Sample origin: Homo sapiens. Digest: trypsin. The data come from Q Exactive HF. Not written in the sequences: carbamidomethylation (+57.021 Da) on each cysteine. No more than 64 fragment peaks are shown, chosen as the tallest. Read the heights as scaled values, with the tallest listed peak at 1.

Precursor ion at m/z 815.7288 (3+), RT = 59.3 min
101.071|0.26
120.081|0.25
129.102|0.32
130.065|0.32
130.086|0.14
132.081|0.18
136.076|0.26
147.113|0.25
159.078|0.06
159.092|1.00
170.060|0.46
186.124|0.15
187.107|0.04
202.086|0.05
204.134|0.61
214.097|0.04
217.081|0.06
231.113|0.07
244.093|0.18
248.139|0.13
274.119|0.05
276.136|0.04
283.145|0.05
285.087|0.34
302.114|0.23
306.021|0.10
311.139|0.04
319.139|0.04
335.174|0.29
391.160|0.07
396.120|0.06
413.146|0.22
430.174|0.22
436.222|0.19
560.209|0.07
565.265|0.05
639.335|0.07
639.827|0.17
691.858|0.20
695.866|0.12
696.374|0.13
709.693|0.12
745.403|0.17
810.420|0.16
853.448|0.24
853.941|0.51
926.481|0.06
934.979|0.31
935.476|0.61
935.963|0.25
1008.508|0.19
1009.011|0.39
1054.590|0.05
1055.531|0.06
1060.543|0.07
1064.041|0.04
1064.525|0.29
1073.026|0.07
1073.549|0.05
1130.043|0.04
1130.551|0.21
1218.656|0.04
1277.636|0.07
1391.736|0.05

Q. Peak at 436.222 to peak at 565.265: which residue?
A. Gap of 129.043 observed, consistent with residue mass 129.043 for glutamate (E).

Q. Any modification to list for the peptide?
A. No modifications to list.

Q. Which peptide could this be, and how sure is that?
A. WDQFYSEVLGRPTTLSETMGK, probability 99%

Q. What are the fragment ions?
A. Q immonium = 101.071, F immonium = 120.081, y_1-H2O+ = 129.102, y_1-NH3+ = 130.086, Y immonium = 136.076, y_1+ = 147.113, W immonium = 159.092, y_2-H2O+ = 186.124, y_2-NH3+ = 187.107, y_2+ = 204.134, int. SE = 217.081, int. DQ = 244.093, int. QF-CO = 248.139, a_2+ = 274.119, int. QF = 276.136, int. FY-CO = 283.145, b_2+ = 302.114, int. FY = 311.139, y_3+ = 335.174, int. DQF = 391.160, b_3-NH3+ = 413.146, b_3+ = 430.174, y_4+ = 436.222, b_4-NH3+ = 560.209, y_5+ = 565.265, y_12++ = 639.335, y_13++ = 695.866, y_13++ isotope = 696.374, y_14++ = 745.403, y_16++ = 853.448, y_17++ = 934.979, y_17++ isotope = 935.476, y_18++ = 1008.508, y_18++ isotope = 1009.011, y_19-NH3++ = 1064.041, y_10+ = 1064.525, y_20++ = 1130.043, y_12+ = 1277.636